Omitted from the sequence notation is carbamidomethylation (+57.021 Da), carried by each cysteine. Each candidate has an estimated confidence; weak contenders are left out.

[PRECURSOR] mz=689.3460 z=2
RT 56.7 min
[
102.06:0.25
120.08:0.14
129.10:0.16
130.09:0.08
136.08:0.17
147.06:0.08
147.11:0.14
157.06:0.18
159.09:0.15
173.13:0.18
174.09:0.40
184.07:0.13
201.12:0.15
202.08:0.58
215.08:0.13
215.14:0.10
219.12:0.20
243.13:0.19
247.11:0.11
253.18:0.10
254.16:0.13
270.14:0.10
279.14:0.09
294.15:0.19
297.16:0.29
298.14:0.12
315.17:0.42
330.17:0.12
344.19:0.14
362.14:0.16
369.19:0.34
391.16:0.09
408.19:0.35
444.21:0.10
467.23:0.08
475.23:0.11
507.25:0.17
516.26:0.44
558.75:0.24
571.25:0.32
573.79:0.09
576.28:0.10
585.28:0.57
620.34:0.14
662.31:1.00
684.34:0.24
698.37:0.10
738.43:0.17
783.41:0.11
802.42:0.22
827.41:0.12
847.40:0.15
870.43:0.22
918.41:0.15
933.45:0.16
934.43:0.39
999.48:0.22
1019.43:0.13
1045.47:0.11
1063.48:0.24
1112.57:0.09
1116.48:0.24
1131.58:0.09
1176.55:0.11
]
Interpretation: M(ox)VDLTPM(ox)AIAAGR 90%
Modified residues: oxidation on M1 and oxidation on M7
Chemical formula: C57H100N16O19S2
Calculated mass: 1376.6792 Da
Error: -1.3 ppm
Intensity explained: 8%
From protein: glutathione-disulfide reductase (GSR, D7G8E2)
Protein positions: 164-176
Neutral mass: 1376.677 Da
Residues whose order the peaks leave open: M1-V2, P6-R13
Peak assignments: 219.12: a2, 247.11: b2, 298.14: b3-CH4SO, 362.14: b3, 475.23: b4, 802.42: y8, 1131.58: y11
Likely co-fragmented peptide: NSLESYLYNM(ox)K (2+, m/z 689.32): 147.11: y1, 202.08: b2, 294.15: y2, 315.17: b3, 408.19: y3, 444.21: b4, 571.25: y4, 684.34: y5, 847.40: y6, 934.43: y7, 1063.48: y8, 1176.55: y9

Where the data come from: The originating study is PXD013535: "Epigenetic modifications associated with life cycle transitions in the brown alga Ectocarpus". The specimen is from Ectocarpus siliculosus. Sample details: strain: Ec32; material: histones from isolated nuclei; extract: acid-extracted histones, SDS-PAGE gel band, protease digest. The proteins had been digested by trypsin. MS instrument: Q Exactive HF-X | fragmentation: HCD.